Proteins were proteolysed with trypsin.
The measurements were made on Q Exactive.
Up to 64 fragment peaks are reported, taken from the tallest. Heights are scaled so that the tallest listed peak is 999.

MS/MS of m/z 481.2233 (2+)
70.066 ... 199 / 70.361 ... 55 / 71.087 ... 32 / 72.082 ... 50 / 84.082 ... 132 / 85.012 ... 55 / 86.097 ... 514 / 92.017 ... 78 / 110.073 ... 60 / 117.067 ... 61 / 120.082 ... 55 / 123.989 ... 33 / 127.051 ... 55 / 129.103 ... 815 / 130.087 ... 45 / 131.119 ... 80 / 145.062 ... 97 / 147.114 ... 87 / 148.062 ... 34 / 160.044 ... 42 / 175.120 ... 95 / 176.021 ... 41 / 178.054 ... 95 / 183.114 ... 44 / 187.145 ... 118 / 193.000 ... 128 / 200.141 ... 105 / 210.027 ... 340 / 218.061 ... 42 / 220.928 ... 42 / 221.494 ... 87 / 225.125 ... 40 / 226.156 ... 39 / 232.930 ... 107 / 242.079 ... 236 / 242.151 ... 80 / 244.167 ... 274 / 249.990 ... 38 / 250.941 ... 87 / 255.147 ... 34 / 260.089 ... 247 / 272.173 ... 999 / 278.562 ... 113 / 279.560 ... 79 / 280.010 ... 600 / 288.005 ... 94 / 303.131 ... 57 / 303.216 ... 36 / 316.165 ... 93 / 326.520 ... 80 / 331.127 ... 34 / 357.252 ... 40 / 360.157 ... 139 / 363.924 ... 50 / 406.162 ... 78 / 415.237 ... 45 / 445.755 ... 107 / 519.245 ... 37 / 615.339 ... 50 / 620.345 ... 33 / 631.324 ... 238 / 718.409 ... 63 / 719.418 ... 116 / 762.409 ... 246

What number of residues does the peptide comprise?
A total of 9 residues.

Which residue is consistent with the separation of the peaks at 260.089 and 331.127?
A residue mass of 71.037, that of alanine (A), matches the observed gap of 71.038.

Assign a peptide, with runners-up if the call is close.
GSDAPFDPR (almost certain)

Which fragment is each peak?
272.173,y2
260.089,b3
631.324,y5
242.079,b3-H2O
70.066,immonium P
360.157,internal-PFD
145.062,b2
175.120,y1
316.165,y5 2+
117.067,a2
303.131,a4
120.082,immonium F
127.051,b2-H2O
331.127,b4
255.147,y2-NH3

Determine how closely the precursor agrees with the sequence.
The theoretical value, m/z 481.2223, yields a relative error of +2.0 ppm.

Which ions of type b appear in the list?
b2, b3 and b4.

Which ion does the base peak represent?
The peak at m/z 272.173 is y2: the last 2 residues (PR), charge 1+.